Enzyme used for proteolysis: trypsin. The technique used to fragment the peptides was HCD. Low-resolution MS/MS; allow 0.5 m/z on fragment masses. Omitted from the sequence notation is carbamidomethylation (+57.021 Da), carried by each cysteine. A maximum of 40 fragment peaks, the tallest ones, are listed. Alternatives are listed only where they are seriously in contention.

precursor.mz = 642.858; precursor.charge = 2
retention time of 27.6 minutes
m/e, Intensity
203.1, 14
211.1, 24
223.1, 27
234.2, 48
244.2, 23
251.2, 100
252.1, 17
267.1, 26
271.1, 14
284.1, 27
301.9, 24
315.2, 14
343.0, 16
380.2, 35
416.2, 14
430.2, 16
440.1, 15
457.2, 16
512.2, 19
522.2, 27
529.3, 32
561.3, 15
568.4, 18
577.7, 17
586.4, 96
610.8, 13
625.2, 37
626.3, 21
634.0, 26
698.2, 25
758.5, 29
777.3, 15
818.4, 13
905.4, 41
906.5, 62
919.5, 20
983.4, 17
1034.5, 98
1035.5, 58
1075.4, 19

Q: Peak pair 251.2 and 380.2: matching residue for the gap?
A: The residue matching the gap of 129.0 is glutamate (E), residue mass 129.0.

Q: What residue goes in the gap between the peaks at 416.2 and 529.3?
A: Spacing 113.1 -> leucine or isoleucine (L/I), residue mass 113.1.

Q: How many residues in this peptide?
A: Residue count: 10.

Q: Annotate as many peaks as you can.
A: {"y_3 +IRK": 416.2, "y_4 +I": 529.3, "y_6 +ND": 758.5, "y_7 +F": 905.4, "y_8 +E": 1034.5, "y_9++ +H": 586.4, "b_2 +IH": 251.2, "b_3 +E": 380.2, "a_2": 223.1, "precursor-H2O++": 634.0, "y_8 isotope": 1035.5}

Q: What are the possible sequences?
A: {"IHEFNDIIRK": "very high, 99%"}